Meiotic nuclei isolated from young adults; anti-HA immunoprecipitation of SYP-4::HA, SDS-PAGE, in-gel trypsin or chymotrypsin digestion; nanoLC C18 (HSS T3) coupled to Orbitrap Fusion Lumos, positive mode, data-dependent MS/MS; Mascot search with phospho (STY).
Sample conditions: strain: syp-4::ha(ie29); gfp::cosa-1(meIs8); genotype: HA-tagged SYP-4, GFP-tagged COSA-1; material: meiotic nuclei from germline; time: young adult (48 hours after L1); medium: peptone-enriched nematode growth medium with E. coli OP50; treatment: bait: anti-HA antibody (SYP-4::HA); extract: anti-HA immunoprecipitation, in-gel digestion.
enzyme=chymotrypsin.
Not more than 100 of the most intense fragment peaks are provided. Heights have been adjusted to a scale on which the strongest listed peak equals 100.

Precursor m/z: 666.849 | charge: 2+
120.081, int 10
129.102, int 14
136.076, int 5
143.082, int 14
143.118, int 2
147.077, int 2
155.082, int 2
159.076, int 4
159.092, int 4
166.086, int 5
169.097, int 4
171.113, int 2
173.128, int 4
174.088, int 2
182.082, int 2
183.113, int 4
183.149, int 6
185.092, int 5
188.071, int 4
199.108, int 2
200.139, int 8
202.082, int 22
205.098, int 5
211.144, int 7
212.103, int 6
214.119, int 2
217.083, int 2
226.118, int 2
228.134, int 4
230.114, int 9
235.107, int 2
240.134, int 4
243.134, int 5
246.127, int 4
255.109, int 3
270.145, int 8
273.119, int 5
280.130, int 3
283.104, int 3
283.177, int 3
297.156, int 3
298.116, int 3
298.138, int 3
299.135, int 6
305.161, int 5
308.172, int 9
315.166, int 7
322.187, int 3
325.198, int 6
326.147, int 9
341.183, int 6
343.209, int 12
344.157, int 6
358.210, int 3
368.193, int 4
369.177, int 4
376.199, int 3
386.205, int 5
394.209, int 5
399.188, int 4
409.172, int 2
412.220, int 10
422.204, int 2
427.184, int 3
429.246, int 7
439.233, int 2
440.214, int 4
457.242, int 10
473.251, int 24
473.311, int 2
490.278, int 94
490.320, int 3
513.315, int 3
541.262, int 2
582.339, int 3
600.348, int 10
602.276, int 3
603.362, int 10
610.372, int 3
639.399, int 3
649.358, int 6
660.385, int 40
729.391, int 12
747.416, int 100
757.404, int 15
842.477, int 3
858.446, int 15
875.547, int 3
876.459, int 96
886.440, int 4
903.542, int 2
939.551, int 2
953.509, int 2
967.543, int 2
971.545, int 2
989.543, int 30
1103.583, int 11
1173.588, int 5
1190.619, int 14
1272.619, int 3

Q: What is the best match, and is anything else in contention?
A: AASNLESGIPARF
Estimated probability: 0.99

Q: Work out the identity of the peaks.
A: imm F at 120.081, b2+ at 143.082, GI-CO internal at 143.118, AS internal at 159.076, y1+ at 166.086, PA internal at 169.097, GI internal at 171.113, SN-CO internal at 174.088, IP-CO internal at 183.149, NL-CO internal at 200.139, SN internal at 202.082, IP internal at 211.144, b3-H2O+ at 212.103, ES internal at 217.083, NL internal at 228.134, b3+ at 230.114, LE internal at 243.134, ASN-H2O internal at 255.109, ASN internal at 273.119, SNL-H2O internal at 297.156, y2-NH3+ at 305.161, SNL internal at 315.166, y2+ at 322.187, PAR internal at 325.198, b4-H2O+ at 326.147, b4+ at 344.157, y3-NH3+ at 376.199, ASNL internal at 386.205, a5+ at 429.246, b5-H2O+ at 439.233, b5-NH3+ at 440.214, b5+ at 457.242, y4-NH3+ at 473.251, y4+ at 490.278, y5+ at 603.362, y6+ at 660.385, y7+ at 747.416, y8-H2O+ at 858.446, y8+ at 876.459, y9+ at 989.543, y10+ at 1103.583, y11-NH3+ at 1173.588, y11+ at 1190.619

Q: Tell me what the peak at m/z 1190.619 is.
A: m/z 1190.619 is due to y11+, that is, the last 11 residues (SNLESGIPARF), charge 1+.

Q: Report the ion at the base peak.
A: The ion y7+ accounts for m/z 747.416: the last 7 residues (SGIPARF), charge 1+.

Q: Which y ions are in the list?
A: y1, y2, y4, y5, y6, y7, y8, y9, y10 and y11.